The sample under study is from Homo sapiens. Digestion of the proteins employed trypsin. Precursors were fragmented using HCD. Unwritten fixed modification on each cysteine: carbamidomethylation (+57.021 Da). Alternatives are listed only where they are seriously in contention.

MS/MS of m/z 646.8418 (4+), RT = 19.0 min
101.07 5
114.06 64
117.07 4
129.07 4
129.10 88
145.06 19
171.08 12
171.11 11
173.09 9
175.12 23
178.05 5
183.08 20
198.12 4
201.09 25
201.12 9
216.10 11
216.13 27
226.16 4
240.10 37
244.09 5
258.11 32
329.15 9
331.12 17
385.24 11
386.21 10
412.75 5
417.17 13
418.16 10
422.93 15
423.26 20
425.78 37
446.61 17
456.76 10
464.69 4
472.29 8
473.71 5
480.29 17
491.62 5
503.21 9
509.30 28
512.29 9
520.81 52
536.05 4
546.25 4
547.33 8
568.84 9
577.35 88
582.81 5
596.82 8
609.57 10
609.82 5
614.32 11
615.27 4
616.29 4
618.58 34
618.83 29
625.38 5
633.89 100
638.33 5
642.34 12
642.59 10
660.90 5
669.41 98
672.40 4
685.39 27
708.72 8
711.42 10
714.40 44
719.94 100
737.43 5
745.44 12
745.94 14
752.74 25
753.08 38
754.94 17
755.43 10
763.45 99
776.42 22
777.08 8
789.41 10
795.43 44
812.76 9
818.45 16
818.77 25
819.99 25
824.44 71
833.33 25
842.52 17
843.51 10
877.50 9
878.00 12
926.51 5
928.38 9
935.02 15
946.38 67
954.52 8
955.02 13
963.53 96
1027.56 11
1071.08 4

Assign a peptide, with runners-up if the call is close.
(+42.01)-ASGADSKGDDLSTAILKQKNRPNR - confident, 99%

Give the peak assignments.
y1 (175.12), y3 (386.21), y7^2+ (456.76), y8^2+ (520.81), y9^2+ (577.35), y9^3+ (385.24), y10^2+ (633.89), y10^3+ (422.93), y11^2+ (669.41), y11^3+ (446.61), y12^2+ (719.94), y12^3+ (480.29), y13^2+ (763.45), y13^3+ (509.30), y14^2+ (819.99), y15^2+ (877.50), y16^2+ (935.02), y17^2+ (963.53), y18^3+ (685.39), y19^3+ (714.40), y20^3+ (752.74), y21^3+ (776.42), y22^3+ (795.43), y22^4+ (596.82), y23^3+ (824.44), y23^4+ (618.58), b1 (114.06), b2 (201.09), b3 (258.11), b4 (329.15), b10 (946.38), y8-17^2+ (512.29), y9-17^2+ (568.84), y10-17^2+ (625.38), y11-17^2+ (660.90), y12-17^2+ (711.42), y13-17^2+ (754.94), y16-17^2+ (926.51), y17-18^2+ (954.52), y17-17^2+ (955.02), b2-18 (183.08), b3-18 (240.10), b10-18^2+ (464.69), b13-18^2+ (615.27), a2 (173.09), parent-18^4+ (642.34), parent-17^4+ (642.59), int SG-28 (117.07), int GA (129.07), int SG (145.06), int SK-18 (198.12), int LS (201.12), int SGA (216.10), int SK (216.13), int GAD (244.09), int SGAD (331.12), immonium Q (101.07), y10^3+ iso1 (423.26), y23^4+ iso1 (618.83), y20^3+ iso1 (753.08), y15^2+ iso1 (878.00)